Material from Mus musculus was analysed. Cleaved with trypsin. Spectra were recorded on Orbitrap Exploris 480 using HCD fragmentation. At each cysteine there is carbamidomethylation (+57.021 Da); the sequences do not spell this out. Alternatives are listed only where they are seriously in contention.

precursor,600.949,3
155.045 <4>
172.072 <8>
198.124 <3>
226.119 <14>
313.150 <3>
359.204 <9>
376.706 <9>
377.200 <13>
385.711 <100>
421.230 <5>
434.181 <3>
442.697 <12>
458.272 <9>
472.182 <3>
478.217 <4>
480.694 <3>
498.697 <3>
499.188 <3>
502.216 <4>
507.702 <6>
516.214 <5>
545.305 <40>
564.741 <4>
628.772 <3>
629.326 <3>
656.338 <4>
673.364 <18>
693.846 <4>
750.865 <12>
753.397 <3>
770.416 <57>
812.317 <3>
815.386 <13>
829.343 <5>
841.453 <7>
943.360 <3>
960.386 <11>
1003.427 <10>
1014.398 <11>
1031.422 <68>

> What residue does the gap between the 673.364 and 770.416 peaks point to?
They sit 97.052 apart, and that matches proline (P) (residue mass 97.053).

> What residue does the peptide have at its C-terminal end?
The residue is arginine (R).

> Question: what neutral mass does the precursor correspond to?
1799.825 Da, which is the difference m/z − 1.00728 multiplied by 3.

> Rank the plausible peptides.
GNENEREMAPQSVSPR
Estimated probability: 99%

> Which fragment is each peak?
155.045 (b2-17) | 172.072 (b2) | 198.124 (int. PQ-28) | 226.119 (int. PQ) | 313.150 (int. PQS) | 359.204 (y3) | 376.706 (y7-18^2) | 377.200 (y7-17^2) | 385.711 (y7^2) | 421.230 (y8^2) | 458.272 (y4) | 472.182 (b8-17^2) | 480.694 (b8^2) | 507.702 (b9-17^2) | 516.214 (b9^2) | 545.305 (y5) | 564.741 (b10^2) | 628.772 (b11^2) | 629.326 (y11^2) | 656.338 (y6-17) | 673.364 (y6) | 693.846 (y12^2) | 750.865 (y13^2) | 770.416 (y7) | 812.317 (b7-17) | 815.386 (y14^2) | 829.343 (b7) | 841.453 (y8) | 943.360 (b8-17) | 960.386 (b8) | 1003.427 (a9) | 1014.398 (b9-17) | 1031.422 (b9)

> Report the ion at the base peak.
At m/z 385.711: y7^2, corresponding to the last 7 residues (PQSVSPR), charge 2+.